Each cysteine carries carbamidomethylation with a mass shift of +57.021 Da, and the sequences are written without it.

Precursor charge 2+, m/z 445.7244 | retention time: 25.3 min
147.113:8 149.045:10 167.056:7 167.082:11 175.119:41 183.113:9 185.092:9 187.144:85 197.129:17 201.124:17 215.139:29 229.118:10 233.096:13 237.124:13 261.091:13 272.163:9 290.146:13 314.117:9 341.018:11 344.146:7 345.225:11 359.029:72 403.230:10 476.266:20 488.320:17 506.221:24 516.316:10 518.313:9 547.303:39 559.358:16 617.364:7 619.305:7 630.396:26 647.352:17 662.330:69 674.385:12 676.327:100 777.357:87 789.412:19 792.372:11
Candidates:
  IDDAMAVR - very high, 99%
Mods: none
Molecular formula: C36H63N11O13S
Precursor mass error: +1.7 ppm
Explained intensity: 33%
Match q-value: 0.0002
Precursor neutral mass: 889.434 Da
Labelled peaks: 777.357 y7, 662.330 y6, 175.119 y1, 547.303 y5, 476.266 y4, 201.124 a2, 345.225 y3, 229.118 b2, 344.146 b3

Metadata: The sample comes from Moorella thermoacetica ATCC 39073. Sample conditions: strain: ATCC 39073. Digestion of the proteins employed trypsin. Spectra were acquired by HCD fragmentation; the instrument was Orbitrap Fusion Lumos.